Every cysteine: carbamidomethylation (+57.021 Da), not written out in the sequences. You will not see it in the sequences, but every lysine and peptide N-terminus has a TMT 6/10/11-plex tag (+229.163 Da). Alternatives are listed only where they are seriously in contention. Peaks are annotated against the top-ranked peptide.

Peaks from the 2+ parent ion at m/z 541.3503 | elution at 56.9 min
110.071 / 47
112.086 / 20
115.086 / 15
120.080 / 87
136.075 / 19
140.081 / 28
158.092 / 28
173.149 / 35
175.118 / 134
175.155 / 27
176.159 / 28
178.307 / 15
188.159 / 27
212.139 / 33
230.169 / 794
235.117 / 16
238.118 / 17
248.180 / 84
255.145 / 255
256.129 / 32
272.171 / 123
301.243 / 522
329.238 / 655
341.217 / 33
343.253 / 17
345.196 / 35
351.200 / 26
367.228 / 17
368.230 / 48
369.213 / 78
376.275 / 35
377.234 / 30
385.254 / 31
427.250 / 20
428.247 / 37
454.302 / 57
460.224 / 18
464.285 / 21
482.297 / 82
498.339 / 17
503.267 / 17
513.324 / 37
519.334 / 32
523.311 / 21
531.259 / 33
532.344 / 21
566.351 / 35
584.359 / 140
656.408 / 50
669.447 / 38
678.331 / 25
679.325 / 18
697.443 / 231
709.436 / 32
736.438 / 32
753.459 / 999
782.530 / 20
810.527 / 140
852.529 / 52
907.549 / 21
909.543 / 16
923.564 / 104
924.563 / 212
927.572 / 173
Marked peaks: 753.459 is y7, 230.169 is cleaved tag, 329.238 is b1, 301.243 is a1, 255.145 is y2-NH3, 697.443 is b5, 584.359 is b4, 810.527 is b6, 175.118 is y1, 272.171 is y2, 482.297 is int. PGTLL, 369.213 is int. PGTL, 656.408 is y6, 368.230 is y3-NH3, 669.447 is a5, 566.351 is b4-H2O, 256.129 is int. PGT, 736.438 is y7-NH3, 385.254 is y3, 377.234 is y7^2, 158.092 is y1-NH3, 532.344 is precursor-H2O^2, 782.530 is a6, 112.086 is immonium R-NH3, 498.339 is y4, 238.118 is int. PGT-H2O
Top candidate: VPGTLLPR
Chance of being right: 0.99
Explained intensity: 74%; Bonds covered: 6 of 7; Precursor neutral mass: 1080.686 Da

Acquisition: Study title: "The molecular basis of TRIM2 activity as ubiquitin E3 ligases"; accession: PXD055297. Species in the dataset: Homo sapiens and Mus musculus. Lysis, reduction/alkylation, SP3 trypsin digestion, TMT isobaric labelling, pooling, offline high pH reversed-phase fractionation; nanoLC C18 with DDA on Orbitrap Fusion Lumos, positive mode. Recorded for this sample: method: TMT isobaric labelling, high pH reversed-phase fractionation, nanoLC-MS/MS DDA; fraction: fraction 3. Digestion enzyme: trypsin. MS/MS fragmentation: HCD.